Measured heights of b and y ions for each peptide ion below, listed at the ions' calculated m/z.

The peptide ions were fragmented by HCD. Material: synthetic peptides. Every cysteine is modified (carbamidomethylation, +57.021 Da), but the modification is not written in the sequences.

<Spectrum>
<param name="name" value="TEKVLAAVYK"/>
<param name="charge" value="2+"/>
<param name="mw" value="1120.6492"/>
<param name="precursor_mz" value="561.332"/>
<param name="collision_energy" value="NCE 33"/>
<m_z>147.113 231.098 310.176 357.213 359.193 409.245 446.287 458.261 480.282 510.808 551.319 571.345 642.382 664.403 713.419 763.471 812.488 891.566 1020.609</m_z>
<h>0.43 0.34 0.77 0.07 0.15 0.17 0.60 0.40 0.21 0.04 0.38 0.08 0.09 0.99 0.22 1.00 0.15 0.62 0.03</h>
<assignment>"y1+" "b2+" "y2+" "b7++" "b3+" "y3+" "y8++" "b4+" "y4+" "y9++" "y5+" "b5+" "b6+" "y6+" "b7+" "y7+" "b8+" "y8+" "y9+"</assignment>
</Spectrum>

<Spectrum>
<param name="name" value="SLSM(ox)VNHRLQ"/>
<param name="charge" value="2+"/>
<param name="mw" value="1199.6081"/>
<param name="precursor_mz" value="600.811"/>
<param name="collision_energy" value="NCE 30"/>
<m_z>147.076 201.123 260.160 288.155 416.262 435.191 457.237 471.235 500.753 527.777 534.259 553.320 557.295 667.363 766.432 785.361 913.467 1000.499</m_z>
<h>0.55 0.27 0.10 0.11 0.22 0.08 0.23 0.18 1.00 0.21 0.04 0.27 0.14 0.55 0.31 0.05 0.10 0.25</h>
<assignment>"y1+" "b2+" "y2+" "b3+" "y3+" "b4+" "y7++" "b8++" "y8++" "b9++" "b5+" "y4+" "y9++" "y5+" "y6+" "b7+" "y7+" "y8+"</assignment>
</Spectrum>

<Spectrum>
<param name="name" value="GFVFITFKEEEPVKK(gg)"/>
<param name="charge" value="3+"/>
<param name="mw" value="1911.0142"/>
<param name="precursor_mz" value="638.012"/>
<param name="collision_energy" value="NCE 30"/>
<m_z>205.097 261.156 293.190 304.166 389.251 451.234 488.319 550.801 564.318 585.372 624.335 665.366 674.859 714.414 731.401 804.935 826.440 843.457 854.469 972.500 1069.572 1100.595 1198.614 1247.663 1348.711</m_z>
<h>0.60 0.32 0.09 0.46 0.23 0.11 0.02 0.15 0.04 0.47 0.17 0.02 0.58 0.08 0.65 1.00 0.07 0.10 0.36 0.19 0.02 0.09 0.02 0.03 0.07</h>
<assignment>"b2+" "y1+" "y4++" "b3+" "y2+" "b4+" "y3+" "y8++" "b5+" "y4+" "y9++" "b6+" "y10++" "y5+" "y11++" "y12++" "b14++" "y6+" "y13++" "y7+" "b9+" "y8+" "b10+" "y9+" "y10+"</assignment>
</Spectrum>

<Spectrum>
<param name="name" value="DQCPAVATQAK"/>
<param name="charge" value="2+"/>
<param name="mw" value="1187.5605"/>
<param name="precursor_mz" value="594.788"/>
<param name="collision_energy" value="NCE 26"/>
<m_z>218.150 244.093 346.208 393.229 404.123 447.256 473.245 518.293 537.274 572.213 617.362 671.282 688.399 742.319 785.452 945.482</m_z>
<h>0.01 0.36 0.01 0.04 0.38 0.06 0.36 0.16 0.01 0.02 0.05 0.04 0.04 0.01 1.00 0.34</h>
<assignment>"y2+" "b2+" "y3+" "y8++" "b3+" "y4+" "y9++" "y5+" "y10++" "b5+" "y6+" "b6+" "y7+" "b7+" "y8+" "y9+"</assignment>
</Spectrum>

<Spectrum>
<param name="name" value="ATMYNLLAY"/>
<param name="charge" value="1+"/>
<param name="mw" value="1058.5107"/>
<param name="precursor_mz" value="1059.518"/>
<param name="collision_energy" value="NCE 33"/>
<m_z>173.092 182.081 253.118 304.133 366.202 467.196 581.239 694.323 807.407 878.444</m_z>
<h>0.16 0.08 0.12 0.32 0.04 0.27 0.37 1.00 0.13 0.04</h>
<assignment>"b2+" "y1+" "y2+" "b3+" "y3+" "b4+" "b5+" "b6+" "b7+" "b8+"</assignment>
</Spectrum>

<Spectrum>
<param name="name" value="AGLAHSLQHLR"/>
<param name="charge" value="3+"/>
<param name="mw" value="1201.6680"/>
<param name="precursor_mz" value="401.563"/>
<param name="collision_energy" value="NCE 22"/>
<m_z>129.066 175.119 213.135 242.150 277.164 288.203 313.187 377.222 389.714 425.262 445.751 450.246 458.243 481.270 537.278 537.812 553.320 566.323 650.362 666.405 753.437 778.421</m_z>
<h>0.10 0.05 0.06 0.12 0.02 0.07 0.02 0.10 0.02 0.21 0.44 0.02 0.03 0.66 0.05 0.37 0.09 1.00 0.04 0.05 0.13 0.03</h>
<assignment>"b2+" "y1+" "y3++" "b3+" "y4++" "y2+" "b4+" "y6++" "b8++" "y3+" "y7++" "b5+" "b9++" "y8++" "b6+" "y9++" "y4+" "y10++" "b7+" "y5+" "y6+" "b8+"</assignment>
</Spectrum>

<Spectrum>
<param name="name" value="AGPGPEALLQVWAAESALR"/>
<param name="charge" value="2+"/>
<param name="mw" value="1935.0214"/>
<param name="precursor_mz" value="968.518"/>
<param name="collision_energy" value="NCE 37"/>
<m_z>129.066 175.119 226.119 283.140 288.203 359.240 380.193 446.272 509.235 575.315 580.273 646.352 693.357 717.389 806.441 827.452 903.468 904.489 934.499 1002.537 1033.568 1130.595 1243.679 1356.763 1427.801 1556.843 1653.896 1710.917</m_z>
<h>0.02 0.38 0.09 0.14 0.06 0.07 0.04 0.45 0.15 0.14 0.10 0.27 0.11 0.44 0.10 0.01 0.96 0.50 0.03 0.66 0.01 0.98 1.00 0.50 0.32 0.07 0.16 0.14</h>
<assignment>"b2+" "y1+" "b3+" "b4+" "y2+" "y3+" "b5+" "y4+" "b6+" "y5+" "b7+" "y6+" "b8+" "y7+" "b9+" "y15++" "y8+" "y17++" "b10+" "y9+" "b11+" "y10+" "y11+" "y12+" "y13+" "y14+" "y15+" "y16+"</assignment>
</Spectrum>

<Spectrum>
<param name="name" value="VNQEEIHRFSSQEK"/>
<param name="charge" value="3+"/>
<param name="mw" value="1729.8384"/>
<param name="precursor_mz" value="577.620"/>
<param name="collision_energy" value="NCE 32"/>
<m_z>147.113 214.119 276.155 342.177 441.227 491.246 509.757 566.299 577.291 578.278 630.820 695.341 725.346 759.371 792.874 816.392 881.448 1018.506 1131.591 1389.676</m_z>
<h>0.13 0.21 0.07 0.02 0.09 0.07 0.20 0.27 0.52 0.28 0.34 0.55 0.08 0.74 0.02 1.00 0.07 0.09 0.04 0.02</h>
<assignment>"y1+" "b2+" "y2+" "b3+" "y7++" "y4+" "y8++" "y9++" "b9++" "y5+" "y10++" "y11++" "y6+" "y12++" "b13++" "y13++" "y7+" "y8+" "y9+" "y11+"</assignment>
</Spectrum>

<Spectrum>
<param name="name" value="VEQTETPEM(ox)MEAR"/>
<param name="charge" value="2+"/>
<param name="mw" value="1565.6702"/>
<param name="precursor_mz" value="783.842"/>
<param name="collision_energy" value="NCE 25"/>
<m_z>175.119 229.118 246.156 357.177 375.199 458.225 490.712 506.239 587.267 653.275 669.787 688.315 879.370 980.418 1109.460 1210.508 1338.566</m_z>
<h>0.05 0.15 0.06 0.25 0.03 0.09 0.03 0.05 0.12 0.04 0.05 0.06 1.00 0.71 0.33 0.47 0.05</h>
<assignment>"y1+" "b2+" "y2+" "b3+" "y3+" "b4+" "y8++" "y4+" "b5+" "y5+" "y11++" "b6+" "y7+" "y8+" "y9+" "y10+" "y11+"</assignment>
</Spectrum>

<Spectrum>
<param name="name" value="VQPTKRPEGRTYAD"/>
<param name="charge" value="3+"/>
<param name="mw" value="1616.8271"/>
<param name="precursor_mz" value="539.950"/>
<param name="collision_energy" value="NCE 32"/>
<m_z>228.134 596.807 647.331 695.857 759.887 908.411</m_z>
<h>0.09 0.01 0.04 1.00 0.01 0.01</h>
<assignment>"b2+" "y10++" "y11++" "y12++" "y13++" "y8+"</assignment>
</Spectrum>

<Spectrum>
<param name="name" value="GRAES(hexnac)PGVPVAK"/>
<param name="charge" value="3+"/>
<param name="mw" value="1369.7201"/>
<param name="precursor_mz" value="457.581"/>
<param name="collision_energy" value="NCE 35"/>
<m_z>147.113 207.639 214.130 218.150 317.218 334.211 414.210 414.271 570.361 667.414</m_z>
<h>0.49 0.04 0.06 1.00 0.11 0.02 0.15 0.92 0.02 0.06</h>
<assignment>"y1+" "y4++" "b2+" "y2+" "y3+" "y7++" "b4+" "y4+" "y6+" "y7+"</assignment>
</Spectrum>

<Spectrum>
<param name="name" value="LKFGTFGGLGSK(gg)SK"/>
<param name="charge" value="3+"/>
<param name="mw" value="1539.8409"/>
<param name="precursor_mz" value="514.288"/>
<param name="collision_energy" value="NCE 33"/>
<m_z>147.113 234.145 242.186 282.161 310.672 367.214 389.255 395.725 424.235 476.283 497.769 547.324 548.293 563.315 620.336 650.338 714.386 733.420 751.414 790.442 808.435 847.463 921.519 994.532 1152.601</m_z>
<h>0.02 0.09 0.07 0.07 0.03 0.05 0.03 0.02 0.01 0.12 0.01 0.02 0.01 0.28 1.00 0.03 0.07 0.10 0.01 0.17 0.28 0.17 0.02 0.04 0.02</h>
<assignment>"y1+" "y2+" "b2+" "y4++" "y5++" "y6++" "b3+" "y7++" "y8++" "y3+" "y9++" "b5+" "y10++" "y4+" "y5+" "y12++" "y13++" "y6+" "b7+" "y7+" "b8+" "y8+" "b9+" "y9+" "y11+"</assignment>
</Spectrum>

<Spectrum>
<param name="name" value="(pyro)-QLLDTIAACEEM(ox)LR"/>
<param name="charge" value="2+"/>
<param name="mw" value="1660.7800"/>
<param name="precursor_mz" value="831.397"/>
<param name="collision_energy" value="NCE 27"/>
<m_z>175.119 288.203 338.207 435.238 453.234 554.282 564.281 667.366 693.324 719.339 738.403 809.440 853.354 924.391 995.428 1108.513 1209.560 1324.587</m_z>
<h>0.08 0.03 0.10 0.05 0.09 0.53 0.07 0.15 0.10 0.02 0.21 0.07 0.37 0.54 1.00 0.19 0.04 0.03</h>
<assignment>"y1+" "y2+" "b3+" "y3+" "b4+" "b5+" "y4+" "b6+" "y5+" "y12++" "b7+" "b8+" "y6+" "y7+" "y8+" "y9+" "y10+" "y11+"</assignment>
</Spectrum>

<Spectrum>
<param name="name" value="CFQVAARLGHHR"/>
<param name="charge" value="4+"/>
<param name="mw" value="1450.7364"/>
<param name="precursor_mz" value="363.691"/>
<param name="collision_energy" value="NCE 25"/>
<m_z>156.593 175.119 225.122 282.832 306.511 308.106 310.175 312.178 339.534 380.863 382.220 388.225 423.744 431.243 436.165 449.237 459.262 506.258 508.797 535.233 570.790 572.826</m_z>
<h>0.08 0.24 0.04 0.03 0.25 0.07 0.02 0.14 0.19 0.01 0.04 0.04 0.31 0.07 0.08 0.03 1.00 0.02 0.61 0.02 0.01 0.19</h>
<assignment>"y2++" "y1+" "y3++" "y7+++" "y8+++" "b2+" "y5++" "y2+" "y9+++" "b10+++" "y10+++" "y6++" "y7++" "y11+++" "b3+" "y3+" "y8++" "y4+" "y9++" "b4+" "b10++" "y10++"</assignment>
</Spectrum>